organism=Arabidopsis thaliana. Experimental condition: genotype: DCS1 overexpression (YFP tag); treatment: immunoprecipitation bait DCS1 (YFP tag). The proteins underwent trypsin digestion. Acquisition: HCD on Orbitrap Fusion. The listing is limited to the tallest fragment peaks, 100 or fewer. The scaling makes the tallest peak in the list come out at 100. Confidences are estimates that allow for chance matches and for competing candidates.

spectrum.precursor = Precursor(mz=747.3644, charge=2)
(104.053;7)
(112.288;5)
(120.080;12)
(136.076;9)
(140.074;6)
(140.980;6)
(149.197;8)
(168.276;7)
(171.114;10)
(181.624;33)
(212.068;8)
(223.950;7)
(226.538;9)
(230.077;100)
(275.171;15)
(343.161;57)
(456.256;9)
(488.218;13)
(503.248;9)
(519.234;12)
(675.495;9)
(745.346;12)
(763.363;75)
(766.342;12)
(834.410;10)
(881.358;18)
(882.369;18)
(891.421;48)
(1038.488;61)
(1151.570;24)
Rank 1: DNILFGAPFDQEK
ID confidence: confident
Next best: none
Mass error: -3.7 ppm
Share of listed intensity explained: 63%
Backbone bonds with an ion: 5 of 12
Ions assigned: immonium F (120.080); b2-H2O (212.068); b2 (230.077); b3 (343.161); y6-H2O (745.346); y6 (763.363); y8 (891.421); y9 (1038.488); y10 (1151.570)